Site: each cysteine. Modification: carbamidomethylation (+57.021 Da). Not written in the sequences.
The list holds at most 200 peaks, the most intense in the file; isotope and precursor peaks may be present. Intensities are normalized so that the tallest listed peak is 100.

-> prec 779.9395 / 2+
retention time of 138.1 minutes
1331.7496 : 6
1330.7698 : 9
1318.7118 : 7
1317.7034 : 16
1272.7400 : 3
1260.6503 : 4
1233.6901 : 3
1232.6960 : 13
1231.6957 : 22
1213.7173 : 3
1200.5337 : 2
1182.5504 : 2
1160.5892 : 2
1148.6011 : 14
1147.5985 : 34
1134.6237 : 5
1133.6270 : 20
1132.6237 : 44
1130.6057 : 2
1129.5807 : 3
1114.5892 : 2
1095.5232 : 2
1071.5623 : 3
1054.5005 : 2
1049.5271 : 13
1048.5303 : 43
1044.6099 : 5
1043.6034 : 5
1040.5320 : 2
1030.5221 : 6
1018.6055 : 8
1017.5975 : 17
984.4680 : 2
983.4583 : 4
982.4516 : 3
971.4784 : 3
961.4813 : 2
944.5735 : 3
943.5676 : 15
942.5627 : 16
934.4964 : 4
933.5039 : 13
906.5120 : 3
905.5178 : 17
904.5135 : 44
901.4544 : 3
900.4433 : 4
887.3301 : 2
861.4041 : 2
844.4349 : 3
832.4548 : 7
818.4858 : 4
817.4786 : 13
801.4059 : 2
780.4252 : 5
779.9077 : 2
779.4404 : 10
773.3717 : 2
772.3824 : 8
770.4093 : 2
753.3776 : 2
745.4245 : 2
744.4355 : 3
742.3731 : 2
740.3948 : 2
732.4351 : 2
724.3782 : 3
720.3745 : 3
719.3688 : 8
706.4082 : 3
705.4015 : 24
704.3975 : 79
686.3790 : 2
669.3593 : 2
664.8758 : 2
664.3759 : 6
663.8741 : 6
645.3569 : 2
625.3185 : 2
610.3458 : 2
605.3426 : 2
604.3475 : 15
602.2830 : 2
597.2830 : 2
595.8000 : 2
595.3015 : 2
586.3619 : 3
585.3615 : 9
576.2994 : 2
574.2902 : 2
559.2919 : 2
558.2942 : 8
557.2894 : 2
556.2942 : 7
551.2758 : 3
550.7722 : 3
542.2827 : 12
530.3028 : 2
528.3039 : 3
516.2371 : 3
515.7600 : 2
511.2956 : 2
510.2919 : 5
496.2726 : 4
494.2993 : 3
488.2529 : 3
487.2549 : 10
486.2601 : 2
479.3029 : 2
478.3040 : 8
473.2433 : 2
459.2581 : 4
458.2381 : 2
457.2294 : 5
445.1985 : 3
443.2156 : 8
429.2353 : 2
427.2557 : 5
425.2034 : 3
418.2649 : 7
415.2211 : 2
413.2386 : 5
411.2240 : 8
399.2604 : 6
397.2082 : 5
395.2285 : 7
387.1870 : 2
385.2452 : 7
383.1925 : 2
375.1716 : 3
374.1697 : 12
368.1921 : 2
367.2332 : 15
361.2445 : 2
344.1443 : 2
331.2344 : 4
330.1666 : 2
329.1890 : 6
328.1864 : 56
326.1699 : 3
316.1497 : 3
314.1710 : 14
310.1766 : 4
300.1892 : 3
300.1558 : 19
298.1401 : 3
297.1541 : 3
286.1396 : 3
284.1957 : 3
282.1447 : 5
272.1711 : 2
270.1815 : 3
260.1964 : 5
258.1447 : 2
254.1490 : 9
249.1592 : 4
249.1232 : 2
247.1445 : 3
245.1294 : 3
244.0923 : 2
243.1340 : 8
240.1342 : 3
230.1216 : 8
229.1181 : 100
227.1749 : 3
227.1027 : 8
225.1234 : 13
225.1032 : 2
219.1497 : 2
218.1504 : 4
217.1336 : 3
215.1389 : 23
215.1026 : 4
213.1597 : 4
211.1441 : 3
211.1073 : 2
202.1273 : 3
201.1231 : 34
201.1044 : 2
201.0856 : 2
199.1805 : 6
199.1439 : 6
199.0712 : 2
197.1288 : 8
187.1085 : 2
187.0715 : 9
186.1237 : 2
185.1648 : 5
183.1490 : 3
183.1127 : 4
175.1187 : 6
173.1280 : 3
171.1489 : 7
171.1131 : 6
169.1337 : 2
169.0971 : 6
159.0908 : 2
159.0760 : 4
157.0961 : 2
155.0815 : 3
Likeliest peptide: VEVVDISIPEFLAK (prob. 0.99)
Calculated mass: 1557.8654 Da
Precursor error: -0.6 ppm
Backbone bonds with an ion: 10 of 13
Protein: Bifunctional NAD(P)H-hydrate repair enzyme Nnr (nnr, O67377)
Location: 195-208
Protein's organism: Aquifex aeolicus
Neutral mass: 1557.864 Da
Fragment matches:
171.1489,internal-VV-CO
183.1490,internal-IP-CO
187.1085,internal-VD-CO
199.1439,internal-VV
201.1231,a_2
202.1273,a_2 isotope
211.1073,b_2-H2O
211.1441,internal-IP
215.1026,internal-VD
218.1504,y_2
227.1027,internal-PE
229.1181,b_2
230.1216,b_2 isotope
298.1401,internal-DIS-H2O
300.1892,a_3
310.1766,b_3-H2O
314.1710,internal-VVD
316.1497,internal-DIS
328.1864,b_3
329.1890,b_3 isotope
331.2344,y_3
374.1697,internal-PEF
375.1716,internal-PEF isotope
399.2604,a_4
415.2211,internal-VDIS
427.2557,b_4
429.2353,internal-DISI
443.2156,internal-EVVD
478.3040,y_4
479.3029,y_4 isotope
487.2549,internal-IPEF
542.2827,b_5
558.2942,internal-PEFLA
704.3975,y_6
705.4015,y_6 isotope
706.4082,y_6 2nd isotope
817.4786,y_7
818.4858,y_7 isotope
904.5135,y_8
905.5178,y_8 isotope
1017.5975,y_9
1018.6055,y_9 isotope
1132.6237,y_10
1133.6270,y_10 isotope
1134.6237,y_10 2nd isotope
1231.6957,y_11
1232.6960,y_11 isotope
1233.6901,y_11 2nd isotope
1330.7698,y_12
Looks chimeric with: ELGLVDTLDWGTLK (2+, m/z 780.42): b_2 243.1340, y_2 260.1964, b_3 300.1558, y_3 361.2445, b_4 413.2386, y_4 418.2649, y_5 604.3475, y_6 719.3688, y_7 832.4548, y_8 933.5039, y_9 1048.5303, y_10 1147.5985, y_12 1317.7034

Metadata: Organism(s): Aquifex aeolicus. The digesting enzyme was trypsin. Note that the data were acquired on Q Exactive with HCD fragmentation.